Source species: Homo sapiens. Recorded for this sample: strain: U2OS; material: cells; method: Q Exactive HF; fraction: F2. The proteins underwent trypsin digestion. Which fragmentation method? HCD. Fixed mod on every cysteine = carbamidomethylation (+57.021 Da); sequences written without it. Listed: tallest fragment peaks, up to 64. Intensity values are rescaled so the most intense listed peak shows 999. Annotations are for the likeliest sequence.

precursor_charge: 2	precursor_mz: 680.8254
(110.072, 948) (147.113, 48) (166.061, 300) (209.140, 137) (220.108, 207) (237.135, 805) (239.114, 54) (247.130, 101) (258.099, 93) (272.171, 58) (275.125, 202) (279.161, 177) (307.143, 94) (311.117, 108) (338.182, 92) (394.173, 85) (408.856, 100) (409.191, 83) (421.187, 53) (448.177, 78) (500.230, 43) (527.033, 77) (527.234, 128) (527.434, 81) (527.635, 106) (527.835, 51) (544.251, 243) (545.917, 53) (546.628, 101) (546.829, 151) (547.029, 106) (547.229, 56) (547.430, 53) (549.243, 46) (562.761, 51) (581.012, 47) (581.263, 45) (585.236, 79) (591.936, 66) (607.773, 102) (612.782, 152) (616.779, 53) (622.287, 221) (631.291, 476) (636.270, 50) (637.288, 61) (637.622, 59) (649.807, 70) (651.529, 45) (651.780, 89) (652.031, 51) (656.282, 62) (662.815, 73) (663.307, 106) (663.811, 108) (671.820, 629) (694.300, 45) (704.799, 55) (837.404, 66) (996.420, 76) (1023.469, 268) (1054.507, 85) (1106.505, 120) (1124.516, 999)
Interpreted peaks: y(1)+ at 147.113 | y(2)+ at 307.143 | y(3)+ at 421.187 | y(6)+ at 837.404 | y(8)+ at 1023.469 | y(9)+ at 1124.516 | y(9)++ at 562.761 | y(10)++ at 631.291 | b(2)+ at 237.135 | b(3)+ at 338.182 | b(9)+ at 1054.507 | b(10)++ at 607.773 | y(9)-H2O+ at 1106.505 | y(10)-H2O++ at 622.287 | a(2)+ at 209.140 | parent-H2O++ at 671.820 | HT internal at 239.114 | immonium H at 110.072
Putative IDs:
#1 VHTGERPYNCK, probability 0.99
Modifications: only the fixed ones; Formula: C57H89N19O18S; Share of listed intensity explained: 55%; Observed mass: 1359.636 Da